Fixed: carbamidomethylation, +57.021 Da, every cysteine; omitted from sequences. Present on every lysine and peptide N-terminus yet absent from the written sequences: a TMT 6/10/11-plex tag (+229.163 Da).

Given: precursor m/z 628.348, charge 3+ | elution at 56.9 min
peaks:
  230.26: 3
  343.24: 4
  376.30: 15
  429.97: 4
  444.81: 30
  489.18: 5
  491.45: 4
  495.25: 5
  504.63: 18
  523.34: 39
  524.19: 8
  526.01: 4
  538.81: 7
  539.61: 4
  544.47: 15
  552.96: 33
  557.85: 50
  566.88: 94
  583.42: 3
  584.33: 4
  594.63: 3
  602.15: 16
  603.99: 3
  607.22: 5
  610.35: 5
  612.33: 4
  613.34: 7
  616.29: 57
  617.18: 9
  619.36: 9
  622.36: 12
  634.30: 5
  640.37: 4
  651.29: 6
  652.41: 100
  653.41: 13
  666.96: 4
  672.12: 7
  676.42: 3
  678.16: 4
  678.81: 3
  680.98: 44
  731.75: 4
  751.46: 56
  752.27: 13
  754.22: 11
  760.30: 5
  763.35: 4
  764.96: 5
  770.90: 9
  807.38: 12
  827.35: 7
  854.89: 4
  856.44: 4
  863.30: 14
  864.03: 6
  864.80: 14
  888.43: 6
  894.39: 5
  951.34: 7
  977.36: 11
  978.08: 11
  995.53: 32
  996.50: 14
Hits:
#1 LSFTESTHVEFK (0.99)
Modifications: only the fixed ones; Chemical formula: C81[13C]8H137N17[15N]2O25; Share of listed intensity explained: 69%; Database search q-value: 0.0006; Stretches of unproven order: S2-E5
Ion assignments: y3+ (652.41); b8++ (566.88); b9++ (616.29); y4+ (751.46); b8-H2O++ (557.85); b10++ (680.98); y2+ (523.34); b7+ (995.53); y5++ (444.81); y1+ (376.30); b7+ isotope (996.50); y3+ isotope (653.41); y4+ isotope (752.27); b5+ (807.38); parent-H2O+++ (622.36); b11++ (754.22); y11++ (770.90); y2+ isotope (524.19); y7++ (538.81); y5+ (888.43); b6+ (894.39); y6++ (495.25); b1+ (343.24)

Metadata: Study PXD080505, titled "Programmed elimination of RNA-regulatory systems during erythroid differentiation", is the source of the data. The study's record names Homo sapiens and Mus musculus. The study asks how the CTLH (GID) ubiquitin ligase complex, directed by YPEL5, eliminates RNA-regulatory proteins during late erythropoiesis. These runs are the 12 basic reversed-phase fractions of one TMT-multiplexed proteomics experiment on sorted blood reticulocytes, apparently comparing mice deficient in UBE2H or MAEA (CTLH pathway components) with controls. Sample conditions: material: sorted blood reticulocytes; method: TMT multiplexed, SPS-MS3 with FAIMS; fraction: BPRP fraction 10. The protease used was trypsin. Tandem mass spectra were obtained by CID. The fragment scans are low resolution (about ±0.5 m/z).